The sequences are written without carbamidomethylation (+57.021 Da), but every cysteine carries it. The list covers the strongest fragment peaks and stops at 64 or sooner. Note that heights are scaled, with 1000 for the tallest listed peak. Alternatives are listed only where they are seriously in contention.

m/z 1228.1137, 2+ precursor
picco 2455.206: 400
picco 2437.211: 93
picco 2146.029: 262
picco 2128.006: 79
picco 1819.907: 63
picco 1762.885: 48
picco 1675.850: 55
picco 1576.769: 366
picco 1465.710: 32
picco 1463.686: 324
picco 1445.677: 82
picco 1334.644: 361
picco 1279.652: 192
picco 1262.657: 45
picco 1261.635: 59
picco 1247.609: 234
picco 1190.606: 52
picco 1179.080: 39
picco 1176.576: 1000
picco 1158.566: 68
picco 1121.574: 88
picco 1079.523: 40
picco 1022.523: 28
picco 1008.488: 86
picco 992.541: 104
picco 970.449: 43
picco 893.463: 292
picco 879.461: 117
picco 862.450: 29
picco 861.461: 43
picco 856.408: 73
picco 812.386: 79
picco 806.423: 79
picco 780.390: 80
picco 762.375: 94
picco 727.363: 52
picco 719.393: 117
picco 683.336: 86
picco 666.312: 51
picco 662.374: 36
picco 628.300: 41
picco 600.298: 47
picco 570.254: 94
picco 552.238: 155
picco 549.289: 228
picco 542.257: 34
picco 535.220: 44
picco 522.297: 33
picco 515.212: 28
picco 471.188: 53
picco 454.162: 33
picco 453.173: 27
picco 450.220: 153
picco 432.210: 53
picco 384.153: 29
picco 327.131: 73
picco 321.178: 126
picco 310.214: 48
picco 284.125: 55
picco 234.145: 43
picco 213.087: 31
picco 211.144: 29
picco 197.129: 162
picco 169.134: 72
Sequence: VPLPDNGSVIESAPADSSGIVESSK
Match confidence: 0.99
Could also be: -
Modifications: none
Formula: C104H171N27O41
Monoisotopic mass: 2454.2126 Da
Precursor mass error: +0.1 ppm
Matched intensity: 79%
Backbone bonds with an ion: 21 of 24
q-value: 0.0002
Protein: Coatomer subunit beta' (LOC113504086, A0A7E5WNS7)
Protein positions: 877-901
Measured neutral mass: 2454.213 Da
Residues whose order the peaks leave open: V1-P2, P4-D5, S24-K25
Peak assignments: 169.134 (a2), 197.129 (b2), 211.144 (internal PL), 213.087 (internal PD), 234.145 (y2), 284.125 (internal PAD), 310.214 (b3), 321.178 (y3), 327.131 (internal PDN), 384.153 (internal PDNG), 432.210 (y4-H2O), 450.220 (y4), 471.188 (internal PDNGS), 515.212 (internal PADSSG), 522.297 (b5), 549.289 (y5), 570.254 (internal PDNGSV), 662.374 (y6), 719.393 (y7), 762.375 (b8-H2O), 780.390 (b8), 806.423 (y8), 879.461 (b9), 893.463 (y9), 992.541 (b10), 1008.488 (y10), 1079.523 (y11), 1121.574 (b11), 1158.566 (y12-H2O), 1176.576 (y12), 1190.606 (b12-H2O), 1247.609 (y13), 1261.635 (b13-H2O), 1279.652 (b13), 1334.644 (y14), 1445.677 (y15-H2O), 1463.686 (y15), 1576.769 (y16), 1675.850 (y17), 1762.885 (y18), 1819.907 (y19), 2128.006 (y22-H2O), 2146.029 (y22)

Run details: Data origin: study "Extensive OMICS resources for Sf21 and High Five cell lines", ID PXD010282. Organisms in this study: Spodoptera frugiperda and Trichoplusia ni. The sample: strain: High Five; material: cells; extract: tryptic peptides, high pH reversed-phase prefractionated; method: MaxQuant Andromeda peak list, HCD FTMS. Digestion protease: trypsin. Fragment m/z values are singly charged equivalents where a charge could be assigned, and as recorded otherwise.